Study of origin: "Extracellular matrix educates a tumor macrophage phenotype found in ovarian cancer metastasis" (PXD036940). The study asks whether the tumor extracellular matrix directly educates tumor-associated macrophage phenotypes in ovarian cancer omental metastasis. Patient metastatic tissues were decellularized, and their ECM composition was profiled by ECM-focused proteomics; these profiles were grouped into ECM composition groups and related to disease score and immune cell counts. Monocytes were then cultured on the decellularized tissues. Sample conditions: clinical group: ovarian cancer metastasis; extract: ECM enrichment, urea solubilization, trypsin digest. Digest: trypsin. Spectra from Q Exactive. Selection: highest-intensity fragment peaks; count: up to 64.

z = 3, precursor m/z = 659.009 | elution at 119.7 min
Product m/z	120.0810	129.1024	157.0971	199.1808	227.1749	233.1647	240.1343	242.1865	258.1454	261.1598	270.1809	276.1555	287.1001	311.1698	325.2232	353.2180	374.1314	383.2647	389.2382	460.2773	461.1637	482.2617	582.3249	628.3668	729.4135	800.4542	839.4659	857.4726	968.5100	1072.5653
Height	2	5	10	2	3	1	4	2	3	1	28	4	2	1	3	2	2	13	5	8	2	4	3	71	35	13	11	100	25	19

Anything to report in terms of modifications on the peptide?
Yes. Modification entry: carbamylation on the N-terminus.

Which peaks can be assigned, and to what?
276.1555 -> y2 +EK; 389.2382 -> y3 +I; 460.2773 -> y4 +A; 628.3668 -> y6 +PA; 729.4135 -> y7 +T; 800.4542 -> y8 +A; 857.4726 -> y9 +G; 1072.5653 -> y11 +SQ; 157.0971 -> b1 +(+43.01)-L; 270.1809 -> b2 +L; 383.2647 -> b3 +L; 258.1454 -> y2-H2O; 839.4659 -> y9-H2O; 968.5100 -> y10-NH3; 129.1024 -> a1; 242.1865 -> a2; 199.1808 -> internal LL-CO; 227.1749 -> internal LL; 233.1647 -> internal LF-CO; 240.1343 -> internal PAA; 261.1598 -> internal LF; 287.1001 -> internal DGN; 353.2180 -> internal PAAI; 374.1314 -> internal SDGN; 482.2617 -> internal PAAIE; 120.0810 -> immonium F

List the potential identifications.
(+43.01)-LLLFSDGNSQGATPAAIEK - probable